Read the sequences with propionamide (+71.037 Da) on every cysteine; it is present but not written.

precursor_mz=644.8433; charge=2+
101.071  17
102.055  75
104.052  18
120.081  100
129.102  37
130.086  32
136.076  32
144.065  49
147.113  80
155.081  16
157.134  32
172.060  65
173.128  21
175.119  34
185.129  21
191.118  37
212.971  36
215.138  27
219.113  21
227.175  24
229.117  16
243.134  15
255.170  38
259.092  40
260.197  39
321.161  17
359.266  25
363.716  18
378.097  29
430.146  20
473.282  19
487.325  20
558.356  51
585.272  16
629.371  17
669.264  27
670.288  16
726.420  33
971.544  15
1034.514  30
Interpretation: (fo)-LIDDM(ox)VAQVLK (confidence 0.80)
Measured neutral mass: 1287.672 Da
Peak assignments: y1 = 147.113, y2 = 260.197, y3 = 359.266, y4 = 487.325, y5 = 558.356, y9 = 1034.514, b2 = 255.170, y1-18 = 129.102, y1-17 = 130.086, a2 = 227.175, internal-DDM(ox) = 378.097, imm. Q = 101.071, imm. M = 104.052

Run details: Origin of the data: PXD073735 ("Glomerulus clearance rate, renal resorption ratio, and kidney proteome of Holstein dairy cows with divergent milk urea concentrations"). The sample is from Bos taurus. Sample conditions: strain: German Holstein; material: kidney cortex and medulla; medium: total mixed ration, 15% crude protein. The enzyme used for digestion was trypsin. Measurements were performed with Q Exactive HF as the instrument.